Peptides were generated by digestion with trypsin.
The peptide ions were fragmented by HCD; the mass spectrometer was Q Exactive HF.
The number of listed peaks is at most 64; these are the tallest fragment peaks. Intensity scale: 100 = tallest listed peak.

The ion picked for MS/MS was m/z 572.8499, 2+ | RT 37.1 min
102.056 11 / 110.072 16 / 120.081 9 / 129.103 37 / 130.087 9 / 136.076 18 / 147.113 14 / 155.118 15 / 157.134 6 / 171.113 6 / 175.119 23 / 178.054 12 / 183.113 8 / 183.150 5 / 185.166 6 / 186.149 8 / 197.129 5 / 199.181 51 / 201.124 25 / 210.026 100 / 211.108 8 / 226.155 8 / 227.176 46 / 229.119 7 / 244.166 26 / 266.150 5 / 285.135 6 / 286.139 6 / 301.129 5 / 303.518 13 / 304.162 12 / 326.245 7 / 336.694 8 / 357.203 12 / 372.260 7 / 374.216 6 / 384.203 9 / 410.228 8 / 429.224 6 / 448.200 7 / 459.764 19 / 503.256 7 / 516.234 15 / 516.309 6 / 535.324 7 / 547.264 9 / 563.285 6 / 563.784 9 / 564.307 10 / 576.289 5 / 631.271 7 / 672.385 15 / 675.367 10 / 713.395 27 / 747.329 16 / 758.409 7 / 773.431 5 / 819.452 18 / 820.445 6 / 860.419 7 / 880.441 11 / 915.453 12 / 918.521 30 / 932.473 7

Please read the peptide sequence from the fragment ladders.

Charge 2+ and m/z 572.8499 put the neutral mass of the precursor at 1143.685 Da.

Series: y; read from: C-terminus; start: water plus a proton (19.018):
y1 147.113: +128.095 = K
y2 244.166: +97.053 = P
y3 372.260: +128.094 = K
y4 535.324: +163.064 = Y
y5 672.385: +137.061 = H
y6 819.452: +147.067 = F
y7 918.521: +99.069 = V
Intact peptide (MH+) less the final y ion: 226.17 = possibly L/I + L/I

For the b series, read from the N-terminus and start from a proton (1.007):
b2 227.176: +226.169 = possibly L/I + L/I
b3 326.245: +99.069 = V
b 773.431: +447.186 = a gap of unknown composition
Interval from the last b ion to the full peptide (MH+ less H2O): 353.25 = a gap of unknown composition

That gives [226.169]VFHYKPK; these steps do not settle the rest.

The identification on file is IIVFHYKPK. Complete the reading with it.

Gap 226.169 -> II (226.168)
Peptide mass: 1143.680 Da (calculated).

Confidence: 0.99
Fragment matches:
- y1, 147.113
- y2, 244.166
- y3, 372.260
- y4, 535.324
- y5, 672.385
- y5++, 336.694
- y6, 819.452
- y6++, 410.228
- y7, 918.521
- y7++, 459.764
- y8++, 516.309
- b2, 227.176
- b3, 326.245
- b6, 773.431
- y1-H2O, 129.103
- y1-NH3, 130.087
- y2-H2O, 226.155
- a2, 199.181
- VFH internal, 384.203
- HYK internal, 429.224
- FHY internal, 448.200
- VFHY internal, 547.264
- FHYK internal, 576.289
- immonium H, 110.072
- immonium F, 120.081
- immonium Y, 136.076